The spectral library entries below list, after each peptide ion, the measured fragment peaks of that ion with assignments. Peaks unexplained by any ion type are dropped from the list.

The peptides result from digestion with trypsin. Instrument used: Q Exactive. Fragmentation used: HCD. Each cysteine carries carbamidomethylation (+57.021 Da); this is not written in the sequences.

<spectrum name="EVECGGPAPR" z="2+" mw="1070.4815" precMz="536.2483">
<MZ>102.056 133.043 158.092 175.120 201.123 211.108 229.118 255.146 272.071 272.172 290.082 340.151 343.209 357.671 440.263 497.284 554.305 714.336 843.378</MZ>
<h>30.51 18.01 6.10 28.22 89.36 26.54 23.31 10.48 9.98 44.16 9.21 10.68 6.18 10.49 44.04 37.19 100.00 77.45 88.39</h>
<annotation>"a(1)" "imm C(cam)" "y(1)-NH3" "y(1)" "a(2)" "b(2)-H2O" "b(2)" "y(2)-NH3" "EC-H2O internal" "y(2)" "EC internal" "b(3)-H2O" "y(3)" "y(7) 2+" "y(4)" "y(5)" "y(6)" "y(7)" "y(8)"</annotation>
</spectrum>
Probability: 99%